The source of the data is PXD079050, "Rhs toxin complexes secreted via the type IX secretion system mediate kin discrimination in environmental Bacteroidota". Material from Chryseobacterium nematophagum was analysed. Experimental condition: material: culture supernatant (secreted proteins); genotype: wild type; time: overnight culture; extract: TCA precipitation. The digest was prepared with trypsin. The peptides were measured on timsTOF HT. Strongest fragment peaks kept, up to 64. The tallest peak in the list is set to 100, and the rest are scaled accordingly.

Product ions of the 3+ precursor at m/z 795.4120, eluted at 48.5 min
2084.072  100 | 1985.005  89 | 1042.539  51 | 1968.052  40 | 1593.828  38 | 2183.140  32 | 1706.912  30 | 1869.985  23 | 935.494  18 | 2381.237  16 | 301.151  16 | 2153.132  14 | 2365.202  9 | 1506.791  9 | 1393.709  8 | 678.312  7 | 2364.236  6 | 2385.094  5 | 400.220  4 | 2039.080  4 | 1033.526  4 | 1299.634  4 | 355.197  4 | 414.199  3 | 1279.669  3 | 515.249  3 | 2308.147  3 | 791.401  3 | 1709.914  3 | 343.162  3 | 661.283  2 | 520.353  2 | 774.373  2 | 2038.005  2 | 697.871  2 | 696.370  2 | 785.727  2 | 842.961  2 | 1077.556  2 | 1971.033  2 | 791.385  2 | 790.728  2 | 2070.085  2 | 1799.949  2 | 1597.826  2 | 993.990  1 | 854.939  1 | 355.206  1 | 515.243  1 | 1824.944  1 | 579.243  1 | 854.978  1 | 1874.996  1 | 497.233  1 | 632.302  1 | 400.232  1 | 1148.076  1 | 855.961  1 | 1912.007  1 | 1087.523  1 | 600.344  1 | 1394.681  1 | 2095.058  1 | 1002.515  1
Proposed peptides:
* SNVVDYISLNGTSERNDILFK (99%)
Formula: C104H166N28O36; Calculated monoisotopic mass: 2383.2020 Da; Bonds covered: 10 of 20; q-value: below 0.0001; Species: Chryseobacterium nematophagum; Order taken from the database: S1-N2, G11-D17, I18-K21
Identified fragments: 301.151 (b3); 343.162 (int NDI); 400.220 (b4); 497.233 (b5-H2O); 515.249 (b5); 520.353 (y4); 661.283 (b6-NH3); 678.312 (b6); 774.373 (b7-NH3); 935.494 (y16++); 1033.526 (y18-H2O++); 1042.539 (y18++); 1279.669 (y11); 1393.709 (y12); 1506.791 (y13); 1593.828 (y14); 1706.912 (y15); 1869.985 (y16); 1985.005 (y17); 2084.072 (y18); 2183.140 (y19)